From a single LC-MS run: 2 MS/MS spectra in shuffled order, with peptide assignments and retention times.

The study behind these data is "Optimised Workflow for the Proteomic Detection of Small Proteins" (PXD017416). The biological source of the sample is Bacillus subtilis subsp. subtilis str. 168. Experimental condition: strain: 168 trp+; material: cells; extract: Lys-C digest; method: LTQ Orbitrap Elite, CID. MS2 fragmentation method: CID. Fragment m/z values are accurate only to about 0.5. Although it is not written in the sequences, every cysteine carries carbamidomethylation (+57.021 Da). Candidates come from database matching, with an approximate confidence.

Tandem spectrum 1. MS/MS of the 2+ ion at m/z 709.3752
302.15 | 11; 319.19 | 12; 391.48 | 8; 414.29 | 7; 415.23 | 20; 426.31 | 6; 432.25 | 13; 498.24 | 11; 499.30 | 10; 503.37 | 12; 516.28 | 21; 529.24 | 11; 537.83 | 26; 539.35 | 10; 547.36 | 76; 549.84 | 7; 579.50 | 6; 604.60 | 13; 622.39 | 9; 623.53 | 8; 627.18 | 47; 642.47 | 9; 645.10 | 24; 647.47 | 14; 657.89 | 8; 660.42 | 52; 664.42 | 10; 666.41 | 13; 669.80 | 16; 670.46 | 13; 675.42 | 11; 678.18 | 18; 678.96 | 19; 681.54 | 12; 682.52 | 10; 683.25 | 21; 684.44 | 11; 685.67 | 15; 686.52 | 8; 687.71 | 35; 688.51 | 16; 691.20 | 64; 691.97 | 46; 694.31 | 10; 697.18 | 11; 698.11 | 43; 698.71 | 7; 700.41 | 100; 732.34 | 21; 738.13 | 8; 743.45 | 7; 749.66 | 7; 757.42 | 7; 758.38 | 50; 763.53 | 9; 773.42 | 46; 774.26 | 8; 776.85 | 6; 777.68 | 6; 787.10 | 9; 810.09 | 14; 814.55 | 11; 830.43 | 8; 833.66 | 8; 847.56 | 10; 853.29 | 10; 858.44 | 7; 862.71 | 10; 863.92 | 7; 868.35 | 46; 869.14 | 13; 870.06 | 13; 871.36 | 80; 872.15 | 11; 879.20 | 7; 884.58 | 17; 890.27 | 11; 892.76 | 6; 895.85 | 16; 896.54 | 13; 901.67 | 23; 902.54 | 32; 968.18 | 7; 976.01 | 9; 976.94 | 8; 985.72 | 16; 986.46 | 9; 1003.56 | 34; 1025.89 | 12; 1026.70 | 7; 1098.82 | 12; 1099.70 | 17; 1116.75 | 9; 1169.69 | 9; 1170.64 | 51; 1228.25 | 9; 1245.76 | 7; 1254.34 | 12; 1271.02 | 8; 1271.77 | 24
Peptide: [Carbamyl]-EELTELLDLATK [highly likely, 90%]
Peak identities: b2 at 302.15, y3 at 319.19, y4-H2O at 414.29, b3 at 415.23, y4 at 432.25, b4-H2O at 498.24, b4 at 516.28, y5 at 547.36, y10-H2O 2+ at 549.84, y6 at 660.42, precursor-H2O 2+ at 700.41, b6 at 758.38, y7 at 773.42, y7 13C at 774.26, b7 at 871.36, y8-H2O at 884.58, y8 at 902.54, b8 at 986.46, y9 at 1003.56, b9 or y10-NH3 at 1099.70, y10 at 1116.75, b10 at 1170.64, y11 at 1245.76, b11 at 1271.77
Eluted at 152.4 min

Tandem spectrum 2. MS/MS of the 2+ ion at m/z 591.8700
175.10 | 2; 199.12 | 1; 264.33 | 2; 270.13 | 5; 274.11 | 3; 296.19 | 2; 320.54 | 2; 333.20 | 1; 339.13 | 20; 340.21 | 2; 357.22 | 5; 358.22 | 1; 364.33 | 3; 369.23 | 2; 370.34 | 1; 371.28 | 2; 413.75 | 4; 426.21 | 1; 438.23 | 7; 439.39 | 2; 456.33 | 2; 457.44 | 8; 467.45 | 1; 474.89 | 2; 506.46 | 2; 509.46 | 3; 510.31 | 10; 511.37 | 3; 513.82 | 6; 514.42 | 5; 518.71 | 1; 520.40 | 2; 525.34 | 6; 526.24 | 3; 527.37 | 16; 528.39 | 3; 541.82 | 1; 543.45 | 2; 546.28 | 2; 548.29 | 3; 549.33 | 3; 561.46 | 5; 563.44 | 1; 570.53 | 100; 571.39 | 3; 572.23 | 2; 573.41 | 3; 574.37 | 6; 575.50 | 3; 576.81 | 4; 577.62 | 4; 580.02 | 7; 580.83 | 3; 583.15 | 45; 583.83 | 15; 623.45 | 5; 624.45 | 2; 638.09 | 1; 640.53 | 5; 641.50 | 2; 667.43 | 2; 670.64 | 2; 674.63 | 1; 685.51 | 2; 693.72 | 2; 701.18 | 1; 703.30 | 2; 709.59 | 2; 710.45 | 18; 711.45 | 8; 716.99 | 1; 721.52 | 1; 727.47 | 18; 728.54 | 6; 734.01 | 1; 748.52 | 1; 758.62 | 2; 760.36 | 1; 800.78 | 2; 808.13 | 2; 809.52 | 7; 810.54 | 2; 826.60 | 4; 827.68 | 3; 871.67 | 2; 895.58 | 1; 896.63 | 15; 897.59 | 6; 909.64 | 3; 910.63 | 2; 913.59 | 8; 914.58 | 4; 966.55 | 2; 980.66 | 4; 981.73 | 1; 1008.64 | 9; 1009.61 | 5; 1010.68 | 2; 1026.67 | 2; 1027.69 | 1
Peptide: [Carbamyl]-LISVSLPRVR [highly likely, 90%]
Peak identities: b2 at 270.13, y2 at 274.11, b3-H2O at 339.13, b3 at 357.22, b3 13C at 358.22, y6 2+ at 364.33, y7 2+ at 413.75, b4-H2O at 438.23, b4-H2O 13C at 439.39, y8 2+ at 457.44, y4-NH3 at 510.31, y4-NH3 13C at 511.37, y9 2+ at 513.82, b5-H2O at 525.34, b5-H2O 13C at 526.24, y4 at 527.37, y4 13C at 528.39, b5 at 543.45, precursor-H2O 2+ at 583.15, precursor-NH3 2+ at 583.83, y5-NH3 at 623.45, y5-NH3 13C at 624.45, y5 at 640.53, y5 13C at 641.50, y6-NH3 at 710.45, y6-NH3 13C at 711.45, y6 at 727.47, y6 13C at 728.54, y7-NH3 at 809.52, y7-NH3 13C at 810.54, y7 at 826.60, y8-NH3 at 896.63, y8-NH3 13C at 897.59, b8 at 909.64, b8 13C at 910.63, y8 at 913.59, y8 13C at 914.58, a9 at 980.66, b9 at 1008.64, y9 at 1026.67, y9 13C at 1027.69
Eluted at 105.5 min